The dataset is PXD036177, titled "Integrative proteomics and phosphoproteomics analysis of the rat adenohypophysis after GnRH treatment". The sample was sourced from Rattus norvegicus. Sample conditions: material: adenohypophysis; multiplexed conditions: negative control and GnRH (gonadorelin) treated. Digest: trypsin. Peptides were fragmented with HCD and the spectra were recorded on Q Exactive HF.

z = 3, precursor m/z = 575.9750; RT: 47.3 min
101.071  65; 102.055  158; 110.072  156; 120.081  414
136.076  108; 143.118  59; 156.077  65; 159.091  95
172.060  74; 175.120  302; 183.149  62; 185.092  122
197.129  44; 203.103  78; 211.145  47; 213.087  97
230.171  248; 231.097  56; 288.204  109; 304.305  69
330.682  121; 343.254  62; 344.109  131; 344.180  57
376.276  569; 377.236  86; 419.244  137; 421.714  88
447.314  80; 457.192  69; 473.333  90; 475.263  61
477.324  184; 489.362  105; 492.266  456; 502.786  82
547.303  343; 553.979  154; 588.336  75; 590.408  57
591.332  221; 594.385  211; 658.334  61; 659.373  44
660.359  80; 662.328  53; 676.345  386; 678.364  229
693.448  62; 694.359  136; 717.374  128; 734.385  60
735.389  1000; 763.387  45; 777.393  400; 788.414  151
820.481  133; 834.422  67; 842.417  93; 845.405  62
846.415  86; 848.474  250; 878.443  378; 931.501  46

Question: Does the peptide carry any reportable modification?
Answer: Yes (a TMT 6/10/11-plex tag on the N-terminus).

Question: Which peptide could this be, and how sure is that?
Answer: (tmt)-FDVSGLTTEQMLR - 99%

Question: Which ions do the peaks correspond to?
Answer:
* 735.389 = b(5)
* 492.266 = b(2)
* 120.081 = imm(F)
* 777.393 = y(6)
* 676.345 = y(5)
* 878.443 = y(7)
* 547.303 = y(4)
* 175.120 = y(1)
* 848.474 = b(6)
* 230.171 = whole tag
* 678.364 = b(4)
* 591.332 = b(3)
* 102.055 = imm(E)
* 419.244 = y(3)
* 820.481 = a(6)
* 717.374 = b(5)-H2O
* 185.092 = internal TT-H2O
* 288.204 = y(2)
* 213.087 = internal TE-H2O
* 377.236 = b(1)
* 660.359 = b(4)-H2O
* 203.103 = internal TT
* 101.071 = imm(Q)
* 658.334 = y(5)-H2O
* 231.097 = internal TE

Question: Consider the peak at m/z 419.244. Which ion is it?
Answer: m/z 419.244 = y(3); the last 3 residues (MLR), charge 1+.

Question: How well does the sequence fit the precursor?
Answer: Referenced to the computed m/z of 575.9729, the error is +3.6 ppm.